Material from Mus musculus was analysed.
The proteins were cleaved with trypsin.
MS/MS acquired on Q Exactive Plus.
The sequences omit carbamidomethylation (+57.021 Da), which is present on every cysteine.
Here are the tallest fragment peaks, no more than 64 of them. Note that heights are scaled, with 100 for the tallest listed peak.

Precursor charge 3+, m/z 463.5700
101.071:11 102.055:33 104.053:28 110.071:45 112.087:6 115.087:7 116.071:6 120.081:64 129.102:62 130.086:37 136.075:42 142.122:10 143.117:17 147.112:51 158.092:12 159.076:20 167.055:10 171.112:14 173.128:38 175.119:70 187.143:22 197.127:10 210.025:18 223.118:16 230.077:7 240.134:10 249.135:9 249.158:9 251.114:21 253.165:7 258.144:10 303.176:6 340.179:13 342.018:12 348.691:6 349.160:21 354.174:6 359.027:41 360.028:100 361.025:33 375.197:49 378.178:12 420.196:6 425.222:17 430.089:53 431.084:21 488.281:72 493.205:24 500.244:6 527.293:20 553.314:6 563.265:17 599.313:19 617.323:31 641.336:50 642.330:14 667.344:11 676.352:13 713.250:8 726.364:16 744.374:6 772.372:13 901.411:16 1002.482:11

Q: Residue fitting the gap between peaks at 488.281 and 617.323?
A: The separation is 129.042, consistent with glutamate (E) at residue mass 129.043.

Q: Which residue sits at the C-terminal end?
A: R, that is, arginine.

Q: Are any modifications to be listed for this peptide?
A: The answer is no.

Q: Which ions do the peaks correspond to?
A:
175.12 y1
375.20 y3
488.28 y4
617.32 y5
527.29 b4
641.34 b5
772.37 b6
901.41 b7
158.09 y1-NH3
599.31 y5-H2O
253.17 b2-NH3
378.18 b6-NH3++
101.07 immonium Q
102.06 immonium E
104.05 immonium M
112.09 immonium R-NH3

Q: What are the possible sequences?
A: LRQENMELAER, 99%

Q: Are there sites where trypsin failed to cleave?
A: The number of missed sites is 1: after R2.

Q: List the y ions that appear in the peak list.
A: y1, y3, y4 and y5.